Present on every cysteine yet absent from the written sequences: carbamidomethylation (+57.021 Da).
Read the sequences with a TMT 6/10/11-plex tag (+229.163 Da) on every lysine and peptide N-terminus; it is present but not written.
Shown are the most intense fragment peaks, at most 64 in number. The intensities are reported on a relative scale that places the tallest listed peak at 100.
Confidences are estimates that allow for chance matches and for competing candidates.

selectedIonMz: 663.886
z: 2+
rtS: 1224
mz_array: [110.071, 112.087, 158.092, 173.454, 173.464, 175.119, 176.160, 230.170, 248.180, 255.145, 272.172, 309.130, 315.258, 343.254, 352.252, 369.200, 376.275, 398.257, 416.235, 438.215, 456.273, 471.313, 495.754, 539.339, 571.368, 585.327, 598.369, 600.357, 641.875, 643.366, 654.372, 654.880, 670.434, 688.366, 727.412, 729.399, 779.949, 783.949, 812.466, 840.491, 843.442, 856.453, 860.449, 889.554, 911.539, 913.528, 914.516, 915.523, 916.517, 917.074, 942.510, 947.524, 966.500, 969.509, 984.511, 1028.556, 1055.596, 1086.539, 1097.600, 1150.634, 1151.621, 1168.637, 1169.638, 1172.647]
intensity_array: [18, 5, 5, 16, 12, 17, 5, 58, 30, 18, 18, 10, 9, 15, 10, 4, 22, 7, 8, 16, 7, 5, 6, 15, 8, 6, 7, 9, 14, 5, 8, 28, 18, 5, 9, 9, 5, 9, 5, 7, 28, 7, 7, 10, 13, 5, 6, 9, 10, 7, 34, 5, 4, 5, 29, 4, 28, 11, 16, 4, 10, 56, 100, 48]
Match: IQEENVIPR, 99%
Mods: only the fixed ones | Molecular formula: C55[13C]4H100N15[15N]O18 | Explained intensity: 37% | Bond coverage: 8 of 8 | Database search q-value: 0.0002 | Protein match: Leucine-rich PPR motif-containing protein, mitochondrial (LRPPRC, P42704) | Residues: 981-989 | Taxon: Homo sapiens | Order taken from the database: none
Assignments: 112.09 Imm-R-NH3, 158.09 y1-NH3, 175.12 y1, 230.17 whole tag, 255.15 y2-NH3, 272.17 y2, 315.26 a1, 343.25 b1, 471.31 b2, 598.37 y5, 600.36 b3, 654.88 parent-H2O++, 727.41 y6, 729.40 b4, 843.44 b5, 856.45 y7, 914.52 a6, 942.51 b6, 966.50 y8-H2O, 984.51 y8, 1055.60 b7

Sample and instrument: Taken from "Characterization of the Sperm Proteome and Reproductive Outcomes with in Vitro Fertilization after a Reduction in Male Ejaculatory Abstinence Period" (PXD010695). The sample comes from Homo sapiens. Recorded for this sample: material: sperm from semen; clinical group: normal. The proteins underwent trypsin digestion. These are HCD spectra acquired on Orbitrap Fusion.